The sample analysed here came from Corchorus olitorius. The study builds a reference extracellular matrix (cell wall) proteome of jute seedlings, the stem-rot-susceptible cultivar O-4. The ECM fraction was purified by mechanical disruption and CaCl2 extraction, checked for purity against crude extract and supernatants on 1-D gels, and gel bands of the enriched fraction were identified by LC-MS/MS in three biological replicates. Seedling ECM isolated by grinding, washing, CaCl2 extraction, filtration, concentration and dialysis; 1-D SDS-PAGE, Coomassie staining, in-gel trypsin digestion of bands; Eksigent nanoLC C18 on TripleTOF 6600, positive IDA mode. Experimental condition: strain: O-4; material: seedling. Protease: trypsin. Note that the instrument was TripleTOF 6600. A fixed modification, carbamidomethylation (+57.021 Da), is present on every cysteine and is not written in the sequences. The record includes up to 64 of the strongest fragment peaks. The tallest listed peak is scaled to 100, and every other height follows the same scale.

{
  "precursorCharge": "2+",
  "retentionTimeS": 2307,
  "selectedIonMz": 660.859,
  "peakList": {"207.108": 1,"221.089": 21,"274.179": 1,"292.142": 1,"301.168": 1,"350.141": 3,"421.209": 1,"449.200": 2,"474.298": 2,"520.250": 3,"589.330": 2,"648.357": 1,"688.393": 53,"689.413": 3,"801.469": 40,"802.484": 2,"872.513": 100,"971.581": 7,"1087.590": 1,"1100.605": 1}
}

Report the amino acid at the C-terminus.
It is arginine (R).

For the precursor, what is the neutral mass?
1319.703 Da, found by subtracting 1.00728 from the m/z and multiplying the difference by 2.

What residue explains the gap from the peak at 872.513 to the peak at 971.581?
The residue matching the gap of 99.068 is valine (V), residue mass 99.068.

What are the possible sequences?
1. GYEVAIVDSLVR (very high, 99%)

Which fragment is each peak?
y2 274.18 | y4 474.30 | y5 589.33 | y6 688.39 | y7 801.47 | y8 872.51 | y9 971.58 | y10 1100.61 | b2 221.09 | b3 350.14 | b4 449.20 | b5 520.25 | a4 421.21 | y7 M+1 802.48

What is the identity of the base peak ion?
Ion y8 is the peak at m/z 872.513: the last 8 residues (AIVDSLVR), charge 1+.

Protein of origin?
NAD-dependent epimerase/dehydratase (COLO4_21071, A0A1R3IVE9), residues 113 to 124.